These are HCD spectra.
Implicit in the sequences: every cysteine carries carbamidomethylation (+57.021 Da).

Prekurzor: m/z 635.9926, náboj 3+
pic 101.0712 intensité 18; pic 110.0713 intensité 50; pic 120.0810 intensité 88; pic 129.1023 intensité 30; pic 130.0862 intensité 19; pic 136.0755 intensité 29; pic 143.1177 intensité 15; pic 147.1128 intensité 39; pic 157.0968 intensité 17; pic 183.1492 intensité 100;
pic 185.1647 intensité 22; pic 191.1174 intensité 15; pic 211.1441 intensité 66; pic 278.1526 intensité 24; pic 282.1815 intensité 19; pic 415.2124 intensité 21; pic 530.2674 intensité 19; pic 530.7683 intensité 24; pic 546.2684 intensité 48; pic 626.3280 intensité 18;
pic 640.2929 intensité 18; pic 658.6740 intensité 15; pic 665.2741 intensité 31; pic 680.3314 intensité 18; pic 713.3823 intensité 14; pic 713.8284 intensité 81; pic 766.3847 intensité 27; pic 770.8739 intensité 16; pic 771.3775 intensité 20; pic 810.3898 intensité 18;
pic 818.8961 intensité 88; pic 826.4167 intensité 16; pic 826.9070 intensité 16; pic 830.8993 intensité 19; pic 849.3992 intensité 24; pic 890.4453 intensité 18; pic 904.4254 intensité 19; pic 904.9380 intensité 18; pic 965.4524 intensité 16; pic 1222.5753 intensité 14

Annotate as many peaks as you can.
y1+ 147.11
y2+ 278.15
y3+ 415.21
y6+ 713.38
y8+ 965.45
y11++ 640.29
y12++ 713.83
y14++ 818.90
y14+++ 546.27
b2+ 157.10
y1-NH3+ 130.09
y7-H2O+ 810.39
a2+ 129.10
internal-IP-CO 183.15
internal-IP 211.14
immonium Q 101.07
immonium H 110.07
immonium F 120.08

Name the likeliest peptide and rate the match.
VGIPLFADQHDNIAHMK
Estimated probability: 0.99